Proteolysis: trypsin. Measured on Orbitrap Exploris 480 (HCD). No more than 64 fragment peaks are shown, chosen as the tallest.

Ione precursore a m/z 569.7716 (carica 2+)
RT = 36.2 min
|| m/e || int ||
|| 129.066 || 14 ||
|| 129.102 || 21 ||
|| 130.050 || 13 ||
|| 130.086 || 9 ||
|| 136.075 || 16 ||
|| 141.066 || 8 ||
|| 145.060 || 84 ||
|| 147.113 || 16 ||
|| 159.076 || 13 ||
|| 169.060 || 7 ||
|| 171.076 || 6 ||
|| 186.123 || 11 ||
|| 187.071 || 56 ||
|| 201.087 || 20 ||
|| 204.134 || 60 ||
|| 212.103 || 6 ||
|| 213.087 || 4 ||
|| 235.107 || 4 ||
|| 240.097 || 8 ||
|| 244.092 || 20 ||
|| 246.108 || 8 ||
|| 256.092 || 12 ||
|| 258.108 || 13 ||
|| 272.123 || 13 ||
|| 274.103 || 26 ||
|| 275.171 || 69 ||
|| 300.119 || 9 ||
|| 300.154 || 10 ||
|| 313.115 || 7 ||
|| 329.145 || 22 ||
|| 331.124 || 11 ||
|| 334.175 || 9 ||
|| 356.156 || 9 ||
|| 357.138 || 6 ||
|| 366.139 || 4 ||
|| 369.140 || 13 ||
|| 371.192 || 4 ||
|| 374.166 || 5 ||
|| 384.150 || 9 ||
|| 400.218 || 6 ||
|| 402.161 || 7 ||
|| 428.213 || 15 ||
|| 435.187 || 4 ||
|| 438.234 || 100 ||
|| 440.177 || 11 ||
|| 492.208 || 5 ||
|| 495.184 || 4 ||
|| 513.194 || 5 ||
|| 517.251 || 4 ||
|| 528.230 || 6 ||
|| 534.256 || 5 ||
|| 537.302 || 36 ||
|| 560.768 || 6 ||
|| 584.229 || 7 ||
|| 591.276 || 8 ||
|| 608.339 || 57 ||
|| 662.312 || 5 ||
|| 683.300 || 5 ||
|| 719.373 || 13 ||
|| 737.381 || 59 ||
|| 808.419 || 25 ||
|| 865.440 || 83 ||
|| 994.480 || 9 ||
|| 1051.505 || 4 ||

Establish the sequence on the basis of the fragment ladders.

A precursor at m/z 569.7716 with charge 2+ means a neutral mass of 1137.529 Da.

y ions, from the C-terminus, starting at water plus a proton (19.018):
y1 147.113: +128.095 = K
y2 204.134: +57.021 = G
y3 275.171: +71.037 = A
y4 438.234: +163.063 = Y
y5 537.302: +99.068 = V
y6 608.339: +71.037 = A
y7 737.381: +129.042 = E
y8 808.419: +71.038 = A
y9 865.440: +57.021 = G
y10 994.480: +129.040 = E
y11 1051.505: +57.025 = G
From the end of the y ladder to the whole peptide (MH+): 87.03 = S

Series: b; read from: N-terminus; start: a proton (1.007):
b2 145.060: +144.053 = tentatively G + S, order unknown
b3 274.103: +129.043 = E
b4 331.124: +57.021 = G
b5 402.161: +71.037 = A

Result: SGEGAEAVYAGK, 1137.530 Da (calculated).

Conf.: 99%
Peaks accounted for: 129.066 is GA internal, 129.102 is y1-H2O, 130.086 is y1-NH3, 136.075 is immonium Y, 145.060 is b2, 147.113 is y1, 159.076 is GE-CO internal, 169.060 is GE-H2O internal, 186.123 is y2-H2O, 187.071 is GE internal, 201.087 is AE internal, 204.134 is y2, 235.107 is YA internal, 240.097 is EGA-H2O internal, 244.092 is GEG internal, 246.108 is a3, 256.092 is b3-H2O, 258.108 is EGA internal, 272.123 is AEA internal, 274.103 is b3, 275.171 is y3, 300.154 is EAV internal, 313.115 is b4-H2O, 329.145 is GAEA internal, 331.124 is b4, 334.175 is AVY internal, 371.192 is AEAV internal, 374.166 is a5, 384.150 is b5-H2O, 402.161 is b5, 438.234 is y4, 513.194 is b6-H2O, 517.251 is y11-H2O^2, 537.302 is y5, 560.768 is prec-H2O^2, 584.229 is b7-H2O, 608.339 is y6, 683.300 is b8-H2O, 719.373 is y7-H2O, 737.381 is y7, 808.419 is y8, 865.440 is y9, 994.480 is y10, 1051.505 is y11